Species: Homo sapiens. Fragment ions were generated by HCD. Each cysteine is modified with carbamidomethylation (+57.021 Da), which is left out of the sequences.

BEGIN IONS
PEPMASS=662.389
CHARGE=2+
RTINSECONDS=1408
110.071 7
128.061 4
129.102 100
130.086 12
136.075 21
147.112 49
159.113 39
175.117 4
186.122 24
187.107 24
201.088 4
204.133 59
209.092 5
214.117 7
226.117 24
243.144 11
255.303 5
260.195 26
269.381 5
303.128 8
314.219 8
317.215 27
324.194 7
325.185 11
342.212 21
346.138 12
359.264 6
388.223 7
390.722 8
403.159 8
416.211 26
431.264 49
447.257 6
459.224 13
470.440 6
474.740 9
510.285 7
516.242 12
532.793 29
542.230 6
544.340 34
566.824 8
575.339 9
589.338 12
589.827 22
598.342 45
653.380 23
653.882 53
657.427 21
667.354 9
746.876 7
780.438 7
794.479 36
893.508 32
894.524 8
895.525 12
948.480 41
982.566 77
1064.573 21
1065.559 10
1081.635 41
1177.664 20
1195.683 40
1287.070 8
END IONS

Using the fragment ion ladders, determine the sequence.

Precursor m/z 662.389, charge 2+, neutral mass 1322.763 Da.

y ions: C-terminus first, starting mass water plus a proton (19.018):
y1 147.112: +128.094 = K
y2 260.195: +113.083 = L/I
y4 431.264: +171.069 = possibly G + N
y5 544.340: +113.076 = L/I
y6 657.427: +113.087 = L/I
y7 794.479: +137.052 = H
y8 895.525: +101.046 = T
y9 982.566: +87.041 = S
y10 1081.635: +99.069 = V
y11 1195.683: +114.048 = N
End of the y ladder to MH+: 128.09 = K

From the N-terminus, the b series, with one proton (1.007) as its origin:
b2 243.144: +242.137 = possibly E + L/I, or K + N
b3 342.212: +99.068 = V
b? 667.354: +325.142 = a stretch that the mass alone does not identify
b? 780.438: +113.084 = L/I
b? 893.508: +113.070 = L/I
b? 1064.573: +171.065 = possibly G + N
b? 1177.664: +113.091 = L/I
From the end of the b ladder to the whole peptide (MH+, less water): 128.10 = K

Reading, N- to C-terminus: KNVSTHLL<171.065>LK (unresolved stretches are given as masses). Leu and Ile weigh the same, so both are written L.

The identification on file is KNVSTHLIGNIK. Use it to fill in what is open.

- GN: calculated 171.064, observed 171.065
Its calculated mass is 1322.767 Da, and the precursor gives 1322.763.

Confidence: almost certain, 99%
Fragment matches:
y1+ 147.112
y2+ 260.195
y4+ 431.264
y5+ 544.340
y6+ 657.427
y7+ 794.479
y8+ 895.525
y9+ 982.566
y10+ 1081.635
y11+ 1195.683
y11++ 598.342
b2+ 243.144
b3+ 342.212
b6+ 667.354
b7+ 780.438
b7++ 390.722
b8+ 893.508
b8++ 447.257
b10+ 1064.573
b10++ 532.793
b11+ 1177.664
b11++ 589.338
y1-H2O+ 129.102
y1-NH3+ 130.086
y11-NH3++ 589.827
b2-NH3+ 226.117
b3-NH3+ 325.185
a3+ 314.219
prec-H2O++ 653.380
prec-NH3++ 653.882
VS-CO internal 159.113
NV-CO internal 186.122
VS internal 187.107
NV internal 214.117
imm(H) 110.071